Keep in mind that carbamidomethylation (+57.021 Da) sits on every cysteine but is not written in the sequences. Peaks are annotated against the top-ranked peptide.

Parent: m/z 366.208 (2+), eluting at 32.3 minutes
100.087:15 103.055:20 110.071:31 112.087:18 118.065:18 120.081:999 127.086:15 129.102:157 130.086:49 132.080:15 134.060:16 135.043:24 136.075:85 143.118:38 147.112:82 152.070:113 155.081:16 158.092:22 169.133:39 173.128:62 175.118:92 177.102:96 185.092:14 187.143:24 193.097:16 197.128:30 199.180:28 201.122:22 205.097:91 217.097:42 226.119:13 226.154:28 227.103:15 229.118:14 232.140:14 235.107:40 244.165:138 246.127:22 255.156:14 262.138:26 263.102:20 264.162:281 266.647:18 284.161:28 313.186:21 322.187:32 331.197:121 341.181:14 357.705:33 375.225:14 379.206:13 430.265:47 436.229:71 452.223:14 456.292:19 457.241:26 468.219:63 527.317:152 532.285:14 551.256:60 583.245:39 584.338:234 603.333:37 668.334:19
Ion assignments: 120.081 -> Imm-F; 127.086 -> GP-CO internal; 129.102 -> y1-H2O; 130.086 -> y1-NH3; 147.112 -> y1; 155.081 -> GP internal; 169.133 -> PV-CO internal; 177.102 -> a2; 185.092 -> SP internal; 197.128 -> PV internal; 205.097 -> b2; 226.154 -> y2-H2O; 244.165 -> y2; 255.156 -> y5-H2O²⁺; 264.162 -> y5²⁺; 284.161 -> y6-NH3²⁺; 313.186 -> y3-H2O; 331.197 -> y3; 341.181 -> GPVS internal; 430.265 -> y4; 527.317 -> y5; 584.338 -> y6
Top candidate: FGPVSPK, probability 0.99
Chemical formula: C35H54N8O9
Theoretical neutral mass: 730.4014 Da
Explained intensity: 67%
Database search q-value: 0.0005
Protein: Bet v I/Major latex protein domain-containing protein (AXG93_590s1110, A0A176VUN1)
Residues: 57-63
Organism: Marchantia polymorpha

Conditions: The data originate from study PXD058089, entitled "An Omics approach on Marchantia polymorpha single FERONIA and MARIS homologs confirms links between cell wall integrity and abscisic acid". The origin of the sample is Marchantia polymorpha. Sample conditions: run type: fraction series; material: thallus with rhizoids; pooled conditions: Tak-1, Tak-2, Mpfer-1, Mpmri-1; extract: strong cation exchange fractionation; fraction: SCX fraction 8. Cleaved with trypsin. The instrument in this experiment was Q Exactive Plus; ions were fragmented by HCD.